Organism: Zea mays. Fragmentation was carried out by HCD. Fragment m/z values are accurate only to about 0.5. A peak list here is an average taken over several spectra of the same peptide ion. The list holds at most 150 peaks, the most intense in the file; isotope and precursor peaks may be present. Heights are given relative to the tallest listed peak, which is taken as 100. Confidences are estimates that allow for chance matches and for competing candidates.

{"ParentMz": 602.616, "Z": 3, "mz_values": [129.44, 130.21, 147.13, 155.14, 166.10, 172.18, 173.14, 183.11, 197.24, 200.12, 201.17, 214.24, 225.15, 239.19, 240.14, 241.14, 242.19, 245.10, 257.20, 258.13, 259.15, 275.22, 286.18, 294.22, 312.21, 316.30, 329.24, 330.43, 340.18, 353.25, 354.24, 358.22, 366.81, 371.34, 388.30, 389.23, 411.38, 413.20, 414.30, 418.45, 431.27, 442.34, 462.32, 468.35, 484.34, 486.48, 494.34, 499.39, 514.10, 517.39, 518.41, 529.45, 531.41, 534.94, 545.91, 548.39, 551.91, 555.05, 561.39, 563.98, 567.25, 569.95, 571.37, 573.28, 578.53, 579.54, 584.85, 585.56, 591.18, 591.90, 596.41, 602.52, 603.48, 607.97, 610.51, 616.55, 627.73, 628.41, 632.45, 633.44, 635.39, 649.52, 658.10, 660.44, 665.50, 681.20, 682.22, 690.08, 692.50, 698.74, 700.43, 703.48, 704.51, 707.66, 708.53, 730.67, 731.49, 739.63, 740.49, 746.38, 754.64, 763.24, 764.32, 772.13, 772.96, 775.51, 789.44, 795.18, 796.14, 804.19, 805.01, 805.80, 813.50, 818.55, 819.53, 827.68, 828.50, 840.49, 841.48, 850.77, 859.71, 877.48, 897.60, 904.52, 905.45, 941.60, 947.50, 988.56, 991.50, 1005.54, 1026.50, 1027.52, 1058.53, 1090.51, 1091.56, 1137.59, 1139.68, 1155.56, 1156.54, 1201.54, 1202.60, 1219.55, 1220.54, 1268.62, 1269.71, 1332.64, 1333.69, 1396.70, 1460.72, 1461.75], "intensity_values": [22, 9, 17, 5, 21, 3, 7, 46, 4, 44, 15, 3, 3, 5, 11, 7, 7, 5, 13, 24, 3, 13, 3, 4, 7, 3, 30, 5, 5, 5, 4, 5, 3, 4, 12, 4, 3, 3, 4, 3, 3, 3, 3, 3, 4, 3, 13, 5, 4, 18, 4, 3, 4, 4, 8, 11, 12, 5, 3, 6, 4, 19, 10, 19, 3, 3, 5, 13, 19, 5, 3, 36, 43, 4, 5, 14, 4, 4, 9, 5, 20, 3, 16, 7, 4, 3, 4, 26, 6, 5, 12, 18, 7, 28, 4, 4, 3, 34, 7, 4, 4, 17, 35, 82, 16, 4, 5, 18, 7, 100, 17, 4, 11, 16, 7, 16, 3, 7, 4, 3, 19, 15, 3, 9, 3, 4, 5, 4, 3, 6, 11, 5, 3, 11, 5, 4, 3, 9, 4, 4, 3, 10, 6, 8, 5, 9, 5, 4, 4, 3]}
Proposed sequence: AQEVM[Oxidation]RQEDADELQK [near certain, 99%]
Mods: oxidation on M5
Chemical formula: C72H120N22O30S
Monoisotopic mass: 1804.8261 Da
Backbone bonds with an ion: 12 of 14
Fragment annotation:
147.13  y1
275.22  y2
388.30  y3
517.39  y4
632.45  y5
703.48  y6
818.55  y7
947.50  y8
616.55  y10^2+
690.08  y11^2+
739.63  y12^2+
804.19  y13^2+
200.12  b2
329.24  b3
988.56  b8
257.20  y2-18
258.13  y2-17
371.34  y3-17
499.39  y4-18
795.18  y13-18^2+
183.11  b2-17
312.21  b3-17
172.18  a2
389.23  y3 isotope
518.41  y4 isotope
633.44  y5 isotope
704.51  y6 isotope
819.53  y7 isotope